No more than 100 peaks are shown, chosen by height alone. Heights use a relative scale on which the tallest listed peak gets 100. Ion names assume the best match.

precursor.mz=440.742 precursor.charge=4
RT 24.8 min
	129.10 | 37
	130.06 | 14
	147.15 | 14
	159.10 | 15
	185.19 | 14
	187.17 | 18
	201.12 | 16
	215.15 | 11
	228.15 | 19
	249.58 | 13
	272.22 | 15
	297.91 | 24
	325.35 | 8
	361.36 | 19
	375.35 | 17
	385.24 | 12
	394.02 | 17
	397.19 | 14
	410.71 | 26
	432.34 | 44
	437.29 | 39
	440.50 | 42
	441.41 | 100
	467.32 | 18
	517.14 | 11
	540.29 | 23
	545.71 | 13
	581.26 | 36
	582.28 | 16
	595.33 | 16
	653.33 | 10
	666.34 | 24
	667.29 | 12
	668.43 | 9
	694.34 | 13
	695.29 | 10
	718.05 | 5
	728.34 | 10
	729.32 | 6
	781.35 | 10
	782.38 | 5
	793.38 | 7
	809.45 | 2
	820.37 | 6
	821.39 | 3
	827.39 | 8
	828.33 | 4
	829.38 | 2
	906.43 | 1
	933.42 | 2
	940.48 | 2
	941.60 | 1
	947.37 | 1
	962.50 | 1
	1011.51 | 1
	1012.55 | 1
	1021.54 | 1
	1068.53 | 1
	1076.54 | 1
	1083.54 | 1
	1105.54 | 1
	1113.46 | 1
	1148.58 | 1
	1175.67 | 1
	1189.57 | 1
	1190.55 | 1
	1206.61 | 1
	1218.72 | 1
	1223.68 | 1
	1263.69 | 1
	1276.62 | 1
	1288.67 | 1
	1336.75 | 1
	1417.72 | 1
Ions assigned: y1-18 = 129.10, y1 = 147.15, a2 = 159.10, b2 = 187.17, y4^2+ = 249.58, b7^2+ = 375.35, y3 = 385.24, y11^3+ = 394.02, b8^2+ = 410.71, b9^2+ = 467.32, b10^2+ = 517.14, b5 = 581.26, b5 isotope = 582.28, y6 = 728.34, y6 isotope = 729.32, y7-18 = 809.45, b8 = 820.37, b8 isotope = 821.39, y7 = 827.39, y7 isotope = 828.33, b9 = 933.42, y8 = 940.48, y8 isotope = 941.60, y9 = 1011.51, y9 isotope = 1012.55
First choice: VSTRHPAAIVDDLHTK
Confidence in the match: 0.99
PTMs: none | Theoretical neutral mass: 1758.9377 Da | Intensity explained: 35% | Bond coverage: 9 of 15 | Protein: Bridge-like lipid transfer protein family member 1 (Bltp1, A2AAE1) | Residues: 1648-1663

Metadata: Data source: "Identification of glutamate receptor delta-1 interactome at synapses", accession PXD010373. Taxon: Mus musculus. Conditions of this sample: strain: Swiss; material: brain synaptic membrane fraction; time: postnatal day 15; extract: immunoprecipitation, on-bead tryptic digest. The proteins underwent trypsin digestion. MS/MS on Orbitrap Fusion Lumos, fragmentation by HCD. Fragment tolerance: 0.5 m/z.